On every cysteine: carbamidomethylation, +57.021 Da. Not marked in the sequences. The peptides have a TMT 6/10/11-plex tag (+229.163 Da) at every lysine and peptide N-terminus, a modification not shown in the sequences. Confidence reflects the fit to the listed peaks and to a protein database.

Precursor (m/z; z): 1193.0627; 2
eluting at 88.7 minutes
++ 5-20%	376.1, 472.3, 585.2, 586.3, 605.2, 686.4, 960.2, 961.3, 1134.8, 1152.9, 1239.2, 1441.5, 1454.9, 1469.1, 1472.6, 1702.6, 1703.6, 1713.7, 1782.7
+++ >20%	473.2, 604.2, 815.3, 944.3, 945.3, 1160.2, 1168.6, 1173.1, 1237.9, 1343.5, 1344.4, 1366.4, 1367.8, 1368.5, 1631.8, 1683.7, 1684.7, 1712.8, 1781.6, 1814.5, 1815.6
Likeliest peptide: EIITEEPS(+79.97)EEEADMPK
Probability: 0.99
Close rivals: none close
PTMs: phosphorylation on S8; Molecular formula: C93[13C]8H164N19[15N]2O40PS; Precursor mass error: -0.1 ppm; Protein: Nucleolar RNA helicase 2 (Ddx21, Q9JIK5); Organism: Mus musculus; Precursor neutral mass: 2384.111 Da
Fragment matches: b6 944.3 | y10-H3PO4 1343.5 | y3 604.2 | b13-H3PO4 1683.7 | b5 815.3 | b13-H3PO4 iso1 1684.7 | y2 473.2 | y9 1344.4 | b6 iso1 945.3 | b13 1781.6 | b14-H3PO4 1814.5 | b10-H3PO4 1368.5 | y10 1441.5 | y13-H3PO4 1702.6 | b2 472.3 | b3 585.2 | b13 iso1 1782.7 | y11-H3PO4 1472.6 | b4 686.4 | y13-H3PO4 iso1 1703.6 | y1 376.1 | y3 iso1 605.2

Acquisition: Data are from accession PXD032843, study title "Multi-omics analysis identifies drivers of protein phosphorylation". The biological source of the sample is Mus musculus. Sample conditions: strain: Collaborative Cross strains (mixed in multiplex); material: liver; treatment: fasted 6 hours; extract: Fe-NTA phosphopeptide enrichment; multiplexed samples: male and female mice of 58 Collaborative Cross strains plus pooled reference. enzyme=trypsin. Fragmentation | CID. The fragment scans are low resolution (about ±0.5 m/z).